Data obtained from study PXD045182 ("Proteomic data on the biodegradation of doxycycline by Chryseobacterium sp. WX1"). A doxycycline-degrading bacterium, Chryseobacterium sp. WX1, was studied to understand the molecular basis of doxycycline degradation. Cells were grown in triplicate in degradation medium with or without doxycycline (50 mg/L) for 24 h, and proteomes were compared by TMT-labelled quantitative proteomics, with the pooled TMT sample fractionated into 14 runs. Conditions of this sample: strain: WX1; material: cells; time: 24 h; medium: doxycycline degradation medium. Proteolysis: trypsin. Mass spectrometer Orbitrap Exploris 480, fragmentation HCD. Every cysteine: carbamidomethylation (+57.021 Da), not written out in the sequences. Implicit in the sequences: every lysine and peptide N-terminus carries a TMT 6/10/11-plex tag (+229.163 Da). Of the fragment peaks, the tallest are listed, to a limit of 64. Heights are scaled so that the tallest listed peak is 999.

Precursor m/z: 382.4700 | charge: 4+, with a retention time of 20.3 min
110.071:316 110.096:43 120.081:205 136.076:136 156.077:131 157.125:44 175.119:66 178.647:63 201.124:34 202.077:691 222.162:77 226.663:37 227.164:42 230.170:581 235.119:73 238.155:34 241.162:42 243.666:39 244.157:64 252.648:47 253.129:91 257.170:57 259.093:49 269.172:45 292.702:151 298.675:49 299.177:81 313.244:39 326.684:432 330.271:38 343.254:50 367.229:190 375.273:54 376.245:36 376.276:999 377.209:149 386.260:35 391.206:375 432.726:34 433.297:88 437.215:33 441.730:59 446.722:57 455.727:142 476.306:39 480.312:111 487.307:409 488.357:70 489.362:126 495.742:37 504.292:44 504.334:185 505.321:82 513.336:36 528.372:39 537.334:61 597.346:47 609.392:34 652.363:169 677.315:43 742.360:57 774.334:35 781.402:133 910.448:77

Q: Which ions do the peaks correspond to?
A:
mz,ion
376.276,y1
504.334,y2
367.229,b1
480.312,b2
537.334,b3
269.172,b3++
652.363,b4
326.684,b4++
781.402,b5
391.206,b5++
910.448,b6
455.727,b6++
487.307,y2-NH3
244.157,y2-NH3++
446.722,b6-H2O++
259.093,int. EE
110.071,imm. H
230.170,cleaved tag

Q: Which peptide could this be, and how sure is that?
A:
1. HLGDEEIQK [very high]